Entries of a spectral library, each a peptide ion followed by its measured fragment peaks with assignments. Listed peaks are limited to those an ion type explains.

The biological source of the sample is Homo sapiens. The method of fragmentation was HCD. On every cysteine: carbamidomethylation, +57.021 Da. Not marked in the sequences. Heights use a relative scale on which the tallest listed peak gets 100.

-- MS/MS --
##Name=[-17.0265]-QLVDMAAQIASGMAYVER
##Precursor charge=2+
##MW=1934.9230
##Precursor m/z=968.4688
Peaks
175.119 (13) y1
197.128 (6) a2
215.103 (8) internal VD
304.161 (11) y2
403.229 (7) y3
439.219 (97) b4
566.297 (9) y4
570.261 (75) b5
637.328 (25) y5
641.298 (83) b6
712.332 (29) b7
825.390 (30) y7
912.419 (46) y8
953.475 (30) b9
983.466 (100) y9
1096.544 (42) y10
1224.601 (45) y11
1295.647 (41) y12
1366.692 (10) y13
Reliability: confident, 99%

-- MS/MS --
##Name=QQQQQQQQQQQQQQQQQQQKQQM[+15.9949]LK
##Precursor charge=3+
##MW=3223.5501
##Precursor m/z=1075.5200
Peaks
101.071 (16) a1
239.113 (15) b2-H2O
240.097 (34) b2-NH3
257.124 (50) b2
367.172 (13) b3-H2O
368.155 (50) b3-NH3
385.182 (38) b3
495.226 (8) b4-H2O
496.215 (40) b4-NH3
513.240 (25) b4
579.794 (6) y9-NH3^2+
623.288 (12) b5-H2O
624.273 (43) b5-NH3
641.298 (21) b5
643.823 (10) y10-NH3^2+
652.334 (7) y10^2+
707.851 (13) y11-NH3^2+
716.365 (13) y11^2+
751.345 (8) b6-H2O
752.332 (31) b6-NH3
769.358 (16) b6
771.878 (14) y12-NH3^2+
780.394 (13) y12^2+
835.910 (17) y13-NH3^2+
844.418 (18) y13^2+
879.404 (8) b7-H2O
880.391 (22) b7-NH3
897.417 (12) b7
899.943 (13) y14-NH3^2+
908.449 (15) y14^2+
919.488 (15) y7
963.967 (16) y15-NH3^2+
972.480 (20) y15^2+
1007.472 (8) b8-H2O
1008.450 (18) b8-NH3
1025.469 (9) b8
1027.999 (21) y16-NH3^2+
1036.508 (23) y16^2+
1047.541 (10) y8
1069.506 (100) precursor-H2O^3+
1092.025 (20) y17-NH3^2+
1100.541 (21) y17^2+
1136.505 (16) b9-NH3
1153.531 (8) b9
1156.057 (22) y18-NH3^2+
1164.568 (24) y18^2+
1175.599 (8) y9
1220.085 (26) y19-NH3^2+
1228.599 (25) y19^2+
1263.587 (11) b10-H2O
1264.572 (9) b10-NH3
1281.597 (8) b10
1284.117 (28) y20-NH3^2+
1292.632 (23) y20^2+
1303.665 (7) y10
1348.147 (20) y21-NH3^2+
1356.653 (22) y21^2+
1392.617 (7) b11-NH3
1409.636 (7) b11
1412.172 (15) y22-NH3^2+
1420.686 (11) y22^2+
1431.718 (8) y11
1476.203 (15) y23-NH3^2+
1484.716 (12) y23^2+
Reliability: confident, 99%

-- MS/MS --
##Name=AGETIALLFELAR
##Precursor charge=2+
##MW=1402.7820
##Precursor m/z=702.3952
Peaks
129.066 (6) b2
175.118 (9) y1
185.128 (3) internal IA
187.071 (4) internal GE
187.143 (5) internal TI-CO
197.128 (3) internal TI-H2O
213.087 (7) internal ET-H2O
215.139 (4) internal TI
230.113 (2) a3
231.097 (6) internal ET
246.155 (6) y2
258.108 (9) b3
268.165 (3) internal TIA-H2O
270.107 (5) internal GET-H2O
277.118 (1) internal FE
286.174 (4) internal TIA
288.118 (6) internal GET
298.212 (2) internal IAL
341.145 (22) b4-H2O
359.155 (12) b4
359.238 (7) y3
390.201 (2) internal LFE
444.244 (7) a5
454.228 (12) b5-H2O
472.237 (3) b5
488.281 (11) y4
515.283 (2) a6
525.267 (8) b6-H2O
543.278 (4) b6
618.326 (1) y5-NH3
635.349 (43) y5
638.347 (6) b7-H2O
656.358 (3) b7
748.432 (43) y6
751.438 (1) b8-H2O
861.516 (46) y7
932.554 (100) y8
1045.636 (19) y9
1146.688 (12) y10
Reliability: confident, 99%